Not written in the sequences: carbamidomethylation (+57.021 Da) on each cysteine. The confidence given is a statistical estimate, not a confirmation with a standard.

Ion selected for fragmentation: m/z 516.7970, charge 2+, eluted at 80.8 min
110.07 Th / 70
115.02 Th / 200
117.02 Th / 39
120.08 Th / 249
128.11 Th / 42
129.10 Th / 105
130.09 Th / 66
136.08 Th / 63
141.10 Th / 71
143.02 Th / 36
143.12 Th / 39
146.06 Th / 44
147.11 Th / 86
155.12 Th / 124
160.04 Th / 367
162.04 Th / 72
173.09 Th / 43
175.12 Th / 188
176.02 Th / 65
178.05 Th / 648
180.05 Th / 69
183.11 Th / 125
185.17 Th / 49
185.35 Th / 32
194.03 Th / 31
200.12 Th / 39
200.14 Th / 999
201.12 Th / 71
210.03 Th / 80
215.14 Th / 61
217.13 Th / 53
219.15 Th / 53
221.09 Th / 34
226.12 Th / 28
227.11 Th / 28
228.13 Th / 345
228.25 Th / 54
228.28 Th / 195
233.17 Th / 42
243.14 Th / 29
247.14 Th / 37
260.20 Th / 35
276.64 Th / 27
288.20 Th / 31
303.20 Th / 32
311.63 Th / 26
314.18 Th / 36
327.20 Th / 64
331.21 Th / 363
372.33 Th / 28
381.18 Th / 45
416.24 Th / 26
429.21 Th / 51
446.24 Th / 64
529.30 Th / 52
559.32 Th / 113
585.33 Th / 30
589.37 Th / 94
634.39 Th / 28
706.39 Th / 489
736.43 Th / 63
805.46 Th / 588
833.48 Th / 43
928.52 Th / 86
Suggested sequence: NIVFIDGVR
Match probability: 0.99
Modifications: none
Elemental formula: C47H77N13O13
Theoretical neutral mass: 1031.5764 Da
Matched intensity: 49%
Bond coverage: 6 of 8
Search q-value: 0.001
Observed mass: 1031.579 Da
Ion assignments: [(120.08, "F immonium"), (175.12, "y1+"), (200.14, "a2+"), (219.15, "int(VF-CO)"), (228.13, "b2+"), (247.14, "int(VF)"), (314.18, "y3-NH3+"), (327.20, "b3+"), (331.21, "y3+"), (429.21, "y4-NH3+"), (446.24, "y4+"), (559.32, "y5+"), (706.39, "y6+"), (805.46, "y7+")]

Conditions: Sampled organism(s): Temnothorax nylanderi. Cleaved with trypsin. Setup: Q Exactive HF, HCD.